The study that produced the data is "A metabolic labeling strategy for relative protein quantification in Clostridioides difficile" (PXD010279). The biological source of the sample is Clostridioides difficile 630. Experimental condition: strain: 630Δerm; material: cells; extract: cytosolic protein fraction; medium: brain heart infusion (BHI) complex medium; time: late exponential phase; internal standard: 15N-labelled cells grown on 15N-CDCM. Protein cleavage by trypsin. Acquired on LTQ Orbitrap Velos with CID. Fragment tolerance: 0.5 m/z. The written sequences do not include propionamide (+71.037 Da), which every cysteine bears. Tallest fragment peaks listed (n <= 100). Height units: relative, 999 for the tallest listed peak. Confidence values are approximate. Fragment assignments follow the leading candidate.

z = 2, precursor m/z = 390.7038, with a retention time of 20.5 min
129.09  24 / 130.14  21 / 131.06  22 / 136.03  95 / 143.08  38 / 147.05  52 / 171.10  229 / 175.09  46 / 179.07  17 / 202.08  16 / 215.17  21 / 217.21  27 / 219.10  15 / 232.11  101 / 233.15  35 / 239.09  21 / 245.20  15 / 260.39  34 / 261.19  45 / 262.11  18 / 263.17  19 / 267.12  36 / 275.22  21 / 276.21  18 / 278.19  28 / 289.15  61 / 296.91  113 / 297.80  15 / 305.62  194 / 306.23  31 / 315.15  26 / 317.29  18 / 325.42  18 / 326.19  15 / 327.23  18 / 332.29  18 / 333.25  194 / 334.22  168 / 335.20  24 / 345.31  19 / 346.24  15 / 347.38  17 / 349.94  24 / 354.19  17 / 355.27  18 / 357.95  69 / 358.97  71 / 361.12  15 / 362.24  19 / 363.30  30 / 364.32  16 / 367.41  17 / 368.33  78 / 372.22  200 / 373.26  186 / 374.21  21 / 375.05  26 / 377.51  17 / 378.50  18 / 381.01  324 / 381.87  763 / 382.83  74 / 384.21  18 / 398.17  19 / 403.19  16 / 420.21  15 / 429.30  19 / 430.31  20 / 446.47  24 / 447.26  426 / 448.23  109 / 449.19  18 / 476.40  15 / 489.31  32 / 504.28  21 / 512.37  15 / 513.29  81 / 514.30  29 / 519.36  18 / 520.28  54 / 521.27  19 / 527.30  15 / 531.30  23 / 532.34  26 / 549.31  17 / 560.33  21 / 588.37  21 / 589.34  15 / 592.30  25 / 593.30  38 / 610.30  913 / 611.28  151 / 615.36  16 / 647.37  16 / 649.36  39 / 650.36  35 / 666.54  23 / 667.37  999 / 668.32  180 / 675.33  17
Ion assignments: 175.09 -> y1+, 232.11 -> y2+, 333.25 -> y3+, 447.26 -> y4+, 610.30 -> y5+, 305.62 -> y5++, 667.37 -> y6+, 171.10 -> b2+, 334.22 -> b3+, 315.15 -> y3-H2O+, 592.30 -> y5-H2O+, 593.30 -> y5-NH3+, 649.36 -> y6-H2O+, 531.30 -> b5-H2O+, 532.34 -> b5-NH3+, 588.37 -> b6-H2O+, 143.08 -> a2+, 306.23 -> a3+, 381.87 -> precursor-H2O++, 136.03 -> imm Y, 611.28 -> y5+ isotope, 668.32 -> y6+ isotope
Proposed peptide: IGYNTGR
Estimated confidence: 0.99
Other candidates: none in contention
PTMs: none
Precursor error: +0.6 ppm
Share of listed intensity explained: 63%
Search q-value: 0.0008
Protein match: ABC-type transport system, oligopeptide-family solute-binding protein (appA, Q183A6)
Residues the ladder does not order: none